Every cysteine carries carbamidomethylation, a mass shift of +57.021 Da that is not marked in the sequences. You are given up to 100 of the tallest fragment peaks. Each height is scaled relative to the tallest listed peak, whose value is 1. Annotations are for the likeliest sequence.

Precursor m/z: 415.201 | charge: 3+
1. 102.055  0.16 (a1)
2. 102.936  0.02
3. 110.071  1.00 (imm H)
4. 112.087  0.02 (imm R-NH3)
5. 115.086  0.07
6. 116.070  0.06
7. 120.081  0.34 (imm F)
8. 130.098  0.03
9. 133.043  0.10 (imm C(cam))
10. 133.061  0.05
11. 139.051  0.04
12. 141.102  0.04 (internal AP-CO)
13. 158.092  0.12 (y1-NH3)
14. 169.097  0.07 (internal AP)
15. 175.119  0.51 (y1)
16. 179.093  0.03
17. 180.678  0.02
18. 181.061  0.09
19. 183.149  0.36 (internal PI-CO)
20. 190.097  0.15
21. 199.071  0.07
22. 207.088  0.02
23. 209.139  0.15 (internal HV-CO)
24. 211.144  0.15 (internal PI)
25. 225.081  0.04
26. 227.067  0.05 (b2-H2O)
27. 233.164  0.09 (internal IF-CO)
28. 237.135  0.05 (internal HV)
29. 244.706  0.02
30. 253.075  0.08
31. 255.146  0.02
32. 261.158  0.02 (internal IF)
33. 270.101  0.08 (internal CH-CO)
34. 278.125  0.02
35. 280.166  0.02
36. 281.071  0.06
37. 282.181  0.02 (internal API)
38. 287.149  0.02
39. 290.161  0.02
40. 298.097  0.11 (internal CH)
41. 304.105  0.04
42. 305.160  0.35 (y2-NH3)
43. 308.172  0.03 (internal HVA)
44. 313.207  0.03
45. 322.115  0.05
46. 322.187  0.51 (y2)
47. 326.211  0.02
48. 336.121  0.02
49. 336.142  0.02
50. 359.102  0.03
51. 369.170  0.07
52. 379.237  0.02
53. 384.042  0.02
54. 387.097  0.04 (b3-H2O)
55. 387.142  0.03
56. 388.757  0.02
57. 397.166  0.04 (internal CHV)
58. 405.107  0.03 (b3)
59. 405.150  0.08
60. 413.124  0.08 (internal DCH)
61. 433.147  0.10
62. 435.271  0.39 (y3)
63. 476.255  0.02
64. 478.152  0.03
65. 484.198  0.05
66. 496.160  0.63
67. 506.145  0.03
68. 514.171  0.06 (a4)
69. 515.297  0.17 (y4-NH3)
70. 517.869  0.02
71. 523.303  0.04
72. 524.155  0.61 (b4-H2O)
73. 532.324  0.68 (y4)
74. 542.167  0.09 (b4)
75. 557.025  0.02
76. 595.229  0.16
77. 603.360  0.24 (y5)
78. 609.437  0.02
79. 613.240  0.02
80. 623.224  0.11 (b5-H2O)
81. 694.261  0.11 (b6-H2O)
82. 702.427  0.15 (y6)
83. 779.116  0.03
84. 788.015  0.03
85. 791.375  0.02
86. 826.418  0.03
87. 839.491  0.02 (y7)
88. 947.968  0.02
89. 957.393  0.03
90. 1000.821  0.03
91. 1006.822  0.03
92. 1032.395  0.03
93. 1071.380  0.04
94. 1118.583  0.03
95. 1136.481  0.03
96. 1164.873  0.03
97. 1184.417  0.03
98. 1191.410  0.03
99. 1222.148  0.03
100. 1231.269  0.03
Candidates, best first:
* EDCHVAPIFR 99%
Modified residues: only the fixed ones
Formula: C54H82N16O16S
Backbone bonds with an ion: 7 of 9
Protein match: P-type domain-containing protein (MGAL_10B015220, A0A8B6D9K2)
Location: 20-29
Organism: Mytilus galloprovincialis
Specificity: one end was not made by the enzyme
Order not shown by the fragments: E1-C3

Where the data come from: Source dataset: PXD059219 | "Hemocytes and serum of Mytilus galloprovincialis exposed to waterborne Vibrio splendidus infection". The material is from Mytilus galloprovincialis. The sample: run type: fraction series; material: hemocytes; tmt mix: 5 control and 5 Vibrio splendidus infected pools; fraction: high pH fraction 1. The protein sample was treated with trypsin for digestion. MS used: LTQ Orbitrap Elite.